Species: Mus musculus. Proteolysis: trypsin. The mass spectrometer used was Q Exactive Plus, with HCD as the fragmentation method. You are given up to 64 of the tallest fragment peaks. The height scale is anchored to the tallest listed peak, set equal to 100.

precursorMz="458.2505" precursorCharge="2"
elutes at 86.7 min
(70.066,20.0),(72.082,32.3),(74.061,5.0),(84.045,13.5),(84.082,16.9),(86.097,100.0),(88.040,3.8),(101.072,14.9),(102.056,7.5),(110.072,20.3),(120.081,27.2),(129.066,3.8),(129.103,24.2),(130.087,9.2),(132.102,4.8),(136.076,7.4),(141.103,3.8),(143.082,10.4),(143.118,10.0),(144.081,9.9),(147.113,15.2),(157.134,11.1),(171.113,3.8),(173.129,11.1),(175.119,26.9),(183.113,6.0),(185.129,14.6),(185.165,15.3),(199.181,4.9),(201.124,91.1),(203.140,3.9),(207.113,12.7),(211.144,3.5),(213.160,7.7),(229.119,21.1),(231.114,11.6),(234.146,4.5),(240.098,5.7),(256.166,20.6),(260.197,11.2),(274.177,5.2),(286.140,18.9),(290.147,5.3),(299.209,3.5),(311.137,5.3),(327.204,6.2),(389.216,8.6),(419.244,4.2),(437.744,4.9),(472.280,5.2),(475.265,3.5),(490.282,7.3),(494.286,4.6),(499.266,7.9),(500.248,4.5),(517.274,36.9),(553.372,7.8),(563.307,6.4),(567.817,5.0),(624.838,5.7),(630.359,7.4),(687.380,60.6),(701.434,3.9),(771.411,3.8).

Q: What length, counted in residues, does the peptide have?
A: 8 amino acid residues.

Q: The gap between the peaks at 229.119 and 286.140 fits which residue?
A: Subtraction gives 57.021, which matches the residue mass of glycine (G) (57.021).

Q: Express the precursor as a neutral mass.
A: Take the m/z, subtract 1.00728, multiply what remains by 2, and you get 914.486 Da.

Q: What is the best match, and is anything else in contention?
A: DLGIQVDR
Match confidence: 0.99
Runners-up: none close

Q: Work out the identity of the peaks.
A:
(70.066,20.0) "?",(72.082,32.3) "imm V",(74.061,5.0) "?",(84.045,13.5) "imm Q-NH3",(84.082,16.9) "?",(86.097,100.0) "imm L/I",(88.040,3.8) "a1",(101.072,14.9) "imm Q",(102.056,7.5) "?",(110.072,20.3) "?",(120.081,27.2) "?",(129.066,3.8) "?",(129.103,24.2) "?",(130.087,9.2) "?",(132.102,4.8) "?",(136.076,7.4) "?",(141.103,3.8) "?",(143.082,10.4) "?",(143.118,10.0) "internal LG-CO",(144.081,9.9) "?",(147.113,15.2) "?",(157.134,11.1) "?",(171.113,3.8) "internal LG",(173.129,11.1) "?",(175.119,26.9) "y1",(183.113,6.0) "?",(185.129,14.6) "?",(185.165,15.3) "?",(199.181,4.9) "?",(201.124,91.1) "a2",(203.140,3.9) "?",(207.113,12.7) "?",(211.144,3.5) "?",(213.160,7.7) "?",(229.119,21.1) "b2",(231.114,11.6) "?",(234.146,4.5) "?",(240.098,5.7) "?",(256.166,20.6) "?",(260.197,11.2) "?",(274.177,5.2) "?",(286.140,18.9) "b3",(290.147,5.3) "y2",(299.209,3.5) "?",(311.137,5.3) "?",(327.204,6.2) "?",(389.216,8.6) "y3",(419.244,4.2) "?",(437.744,4.9) "?",(472.280,5.2) "?",(475.265,3.5) "?",(490.282,7.3) "?",(494.286,4.6) "?",(499.266,7.9) "y4-H2O",(500.248,4.5) "y4-NH3",(517.274,36.9) "y4",(553.372,7.8) "?",(563.307,6.4) "?",(567.817,5.0) "?",(624.838,5.7) "?",(630.359,7.4) "y5",(687.380,60.6) "y6",(701.434,3.9) "?",(771.411,3.8) "?".

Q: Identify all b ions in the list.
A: b2 and b3.